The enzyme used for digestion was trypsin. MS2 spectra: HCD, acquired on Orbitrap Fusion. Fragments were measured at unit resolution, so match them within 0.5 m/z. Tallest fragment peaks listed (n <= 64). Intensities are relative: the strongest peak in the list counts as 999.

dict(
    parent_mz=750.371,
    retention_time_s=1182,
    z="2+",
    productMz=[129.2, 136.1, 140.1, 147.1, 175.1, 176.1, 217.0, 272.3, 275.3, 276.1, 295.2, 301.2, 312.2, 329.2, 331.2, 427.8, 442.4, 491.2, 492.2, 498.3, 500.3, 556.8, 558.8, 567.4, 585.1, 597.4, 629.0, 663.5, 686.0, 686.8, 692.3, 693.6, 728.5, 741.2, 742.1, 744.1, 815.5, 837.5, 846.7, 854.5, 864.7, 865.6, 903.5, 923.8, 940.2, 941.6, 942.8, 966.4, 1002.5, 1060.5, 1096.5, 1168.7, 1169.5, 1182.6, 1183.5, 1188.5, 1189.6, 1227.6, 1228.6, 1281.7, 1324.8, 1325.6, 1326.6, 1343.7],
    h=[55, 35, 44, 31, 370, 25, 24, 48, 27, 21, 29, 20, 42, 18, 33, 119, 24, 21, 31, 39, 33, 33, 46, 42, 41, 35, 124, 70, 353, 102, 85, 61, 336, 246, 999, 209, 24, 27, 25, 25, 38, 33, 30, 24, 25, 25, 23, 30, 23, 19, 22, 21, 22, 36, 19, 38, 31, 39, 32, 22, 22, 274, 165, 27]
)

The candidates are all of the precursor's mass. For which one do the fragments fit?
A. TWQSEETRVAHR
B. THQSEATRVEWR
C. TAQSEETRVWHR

Best fit: C

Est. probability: 99%
Ions assigned: {"175.1": "y1", "1325.6": "b11", "741.2": "prec-18(2+)", "1326.6": "b11 isotope", "427.8": "y6(2+)", "312.2": "y2", "498.3": "y3", "1188.5": "b10", "1182.6": "y9-17", "597.4": "y4", "500.3": "b5-17", "556.8": "y8(2+)", "492.2": "y7(2+)", "1189.6": "b10 isotope", "966.4": "y7-17", "903.5": "b8", "295.2": "y2-17", "837.5": "y6-17", "854.5": "y6", "1002.5": "b9", "301.2": "b3", "1183.5": "y9-17 isotope"}